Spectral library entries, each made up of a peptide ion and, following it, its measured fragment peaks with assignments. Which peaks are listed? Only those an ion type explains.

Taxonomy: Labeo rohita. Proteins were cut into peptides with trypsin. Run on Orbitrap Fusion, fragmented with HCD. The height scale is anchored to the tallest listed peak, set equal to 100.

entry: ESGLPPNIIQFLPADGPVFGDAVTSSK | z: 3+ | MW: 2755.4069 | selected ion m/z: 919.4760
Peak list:
120.080 -> I=48 immonium F
130.086 -> I=11 y1-NH3
141.101 -> I=11 int PA-CO
147.111 -> I=21 y1
169.096 -> I=12 int PA
242.147 -> I=13 int IQ
256.091 -> I=18 b3-H2O
274.101 -> I=45 b3
284.121 -> I=23 int PAD
309.155 -> I=19 int PPN
321.176 -> I=13 y3
341.140 -> I=18 int PADG
359.191 -> I=28 a4
387.184 -> I=22 b4
389.216 -> I=16 int IQF
422.230 -> I=46 y4
535.319 -> I=40 int PPNII
554.284 -> I=14 y11^2
592.323 -> I=26 y6
663.376 -> I=41 int PPNIIQ
724.352 -> I=74 y15^2
764.375 -> I=47 y8
791.390 -> I=14 b8-NH3
808.419 -> I=31 b8
911.437 -> I=61 y9
921.487 -> I=12 b9
1010.497 -> I=12 y10
1049.552 -> I=19 b10
1107.567 -> I=32 y11
1164.577 -> I=52 y12
1179.609 -> I=14 b11-NH3
1185.604 -> I=22 y23^2
1186.110 -> I=36 y23^2+i
1196.615 -> I=23 b11
1279.613 -> I=29 y13
1309.696 -> I=27 b12
1430.697 -> I=13 y15-NH3
1447.686 -> I=100 y15
END
Probability: 99%

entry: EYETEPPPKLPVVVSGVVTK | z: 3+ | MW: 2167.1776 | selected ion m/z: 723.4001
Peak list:
102.054 -> I=12 a1
129.101 -> I=21 y1-H2O
136.074 -> I=19 immonium Y
147.111 -> I=10 y1
169.132 -> I=8 int PV-CO
171.148 -> I=22 int VV-CO
197.127 -> I=10 int PV
199.142 -> I=22 int VV
213.085 -> I=23 int ET-H2O
231.094 -> I=13 int ET
248.158 -> I=13 y2
265.116 -> I=43 a2
275.100 -> I=19 b2-H2O
293.110 -> I=16 b2
323.204 -> I=11 int PPK
404.142 -> I=14 b3-H2O
420.258 -> I=20 int PPPK
492.803 -> I=11 y10^2
505.187 -> I=17 b4-H2O
590.345 -> I=20 y6
689.419 -> I=17 y7
710.445 -> I=45 y14^2
758.970 -> I=100 y15^2
788.480 -> I=21 y8
814.480 -> I=7 y16-H2O^2
814.976 -> I=8 y16-NH3^2
984.598 -> I=37 y10
1322.837 -> I=17 y13
END
Probability: 99%

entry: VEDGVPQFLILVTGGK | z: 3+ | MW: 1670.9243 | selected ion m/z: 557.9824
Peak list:
101.070 -> I=7 immonium Q
102.054 -> I=6 immonium E
120.080 -> I=88 immonium F
129.101 -> I=11 y1-H2O
147.111 -> I=5 y1
198.122 -> I=9 int PQ-CO
199.179 -> I=21 int LI-CO
201.122 -> I=36 a2
204.133 -> I=11 y2
226.117 -> I=65 int PQ
227.174 -> I=19 int LI
229.117 -> I=25 b2
243.143 -> I=7 y3-H2O
244.128 -> I=4 y3-NH3
261.154 -> I=44 y3
272.122 -> I=18 int DGV
302.096 -> I=6 int EDG
325.184 -> I=5 int VPQ
340.258 -> I=7 int LIL
344.143 -> I=10 b3
362.201 -> I=77 y4
373.182 -> I=37 int PQF
374.242 -> I=6 int FLI
383.155 -> I=6 b4-H2O
401.163 -> I=29 b4
443.258 -> I=5 y5-H2O
461.268 -> I=66 y5
472.239 -> I=32 a5
482.224 -> I=4 b5-H2O
486.268 -> I=14 int PQFL
500.231 -> I=51 b5
574.351 -> I=99 y6
578.340 -> I=9 y11-NH3^2
586.851 -> I=19 y11^2
597.281 -> I=5 b6
599.349 -> I=7 int PQFLI
687.434 -> I=100 y7
725.341 -> I=31 b7
800.517 -> I=49 y8
872.405 -> I=23 b8
947.582 -> I=42 y9
985.489 -> I=7 b9
1075.643 -> I=5 y10
1172.691 -> I=11 y11
END
Probability: 99%

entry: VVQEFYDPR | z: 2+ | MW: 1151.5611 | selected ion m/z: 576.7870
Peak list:
101.070 -> I=5 immonium Q
120.080 -> I=7 immonium F
136.075 -> I=7 immonium Y
171.148 -> I=24 a2
175.118 -> I=6 y1
199.143 -> I=8 b2
213.085 -> I=1 int DP
228.133 -> I=4 int VQ
230.113 -> I=2 int QE-CO
240.095 -> I=2 int QE-H2O
254.159 -> I=2 y2-H2O
255.144 -> I=3 y2-NH3
258.107 -> I=8 int QE
272.170 -> I=100 y2
327.200 -> I=5 b3
357.175 -> I=2 int VQE
387.195 -> I=2 y3
405.175 -> I=2 y6-NH3^2
426.163 -> I=2 int FYD
456.241 -> I=2 b4
468.711 -> I=1 y7-H2O^2
550.257 -> I=3 y4
697.325 -> I=9 y5
826.368 -> I=13 y6
936.412 -> I=1 y7-H2O
937.401 -> I=4 y7-NH3
954.421 -> I=18 y7
1053.491 -> I=1 y8
END
Probability: 99%

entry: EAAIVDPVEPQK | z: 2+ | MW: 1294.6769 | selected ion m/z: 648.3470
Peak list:
102.054 -> I=20 a1
129.101 -> I=52 y1-H2O
147.112 -> I=43 y1
173.090 -> I=26 a2
201.085 -> I=25 b2
254.111 -> I=26 b3-H2O
272.122 -> I=77 b3
326.170 -> I=22 int PVE
372.221 -> I=100 y3
697.381 -> I=86 y6
812.408 -> I=58 y7
911.476 -> I=58 y8
1024.553 -> I=27 y9
END
Probability: 99%